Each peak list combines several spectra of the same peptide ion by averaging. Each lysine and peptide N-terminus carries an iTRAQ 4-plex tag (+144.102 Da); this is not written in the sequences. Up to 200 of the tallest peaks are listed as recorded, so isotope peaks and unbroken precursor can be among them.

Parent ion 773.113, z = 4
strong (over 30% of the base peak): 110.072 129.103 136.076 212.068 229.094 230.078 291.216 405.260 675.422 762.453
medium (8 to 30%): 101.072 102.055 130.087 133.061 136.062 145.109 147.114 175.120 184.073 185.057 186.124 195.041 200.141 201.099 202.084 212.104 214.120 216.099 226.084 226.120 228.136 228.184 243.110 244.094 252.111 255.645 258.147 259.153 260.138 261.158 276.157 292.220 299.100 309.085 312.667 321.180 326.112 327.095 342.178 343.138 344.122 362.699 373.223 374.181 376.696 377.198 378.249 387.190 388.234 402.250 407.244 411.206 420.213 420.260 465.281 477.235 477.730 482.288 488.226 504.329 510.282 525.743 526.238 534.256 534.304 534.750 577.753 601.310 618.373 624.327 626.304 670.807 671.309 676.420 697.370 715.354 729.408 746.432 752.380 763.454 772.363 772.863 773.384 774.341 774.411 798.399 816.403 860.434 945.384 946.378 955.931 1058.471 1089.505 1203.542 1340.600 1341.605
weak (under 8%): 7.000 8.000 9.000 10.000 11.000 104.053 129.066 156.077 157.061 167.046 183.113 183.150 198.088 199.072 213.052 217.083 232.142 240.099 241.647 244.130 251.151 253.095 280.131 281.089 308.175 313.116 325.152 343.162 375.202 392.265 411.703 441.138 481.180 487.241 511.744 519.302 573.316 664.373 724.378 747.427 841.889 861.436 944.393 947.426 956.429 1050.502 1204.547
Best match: DLHNQSNNINNNNIHNNDYYNEK (high, 99%)
Mods: only the fixed ones; Intensity explained: 37%; Cleavages seen: 16 of 22; Order not fixed by the main ion series: I9-I14, N17-D18
Explained peaks: 101.072 Imm-Q, 102.055 Imm-E, 110.072 Imm-H, 136.076 Imm-Y, 145.109 tag ion, 232.142 a1, 255.645 b3(2+), 260.138 b1, 291.216 y1, 292.220 y1 M+1, 312.667 b4(2+), 342.178 internal NNI, 343.138 internal NNN, 344.122 internal NND, 373.223 b2, 376.696 b5(2+), 377.198 b5(2+) M+1, 402.250 y2-H2O, 411.206 b6-H2O(2+), 411.703 b6-H2O(2+) M+1, 420.213 b6(2+), 420.260 y2, 477.235 b7(2+), 477.730 b7(2+) M+1, 481.180 internal HNND, 482.288 a3, 510.282 b3, 525.743 b8-NH3(2+), 526.238 b8-NH3(2+) M+1, 534.256 b8(2+), 534.304 y3, 534.750 b8(2+) M+1, 624.327 b4, 670.807 y9(2+), 671.309 y9(2+) M+1, 697.370 y4, 752.380 b5, 860.434 y5, 861.436 y5 M+1, 1089.505 y7, 1203.542 y8, 1204.547 y8 M+1, 1340.600 y9, 1341.605 y9 M+1

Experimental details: This sample is of Plasmodium falciparum origin. The spectra were recorded with HCD fragmentation.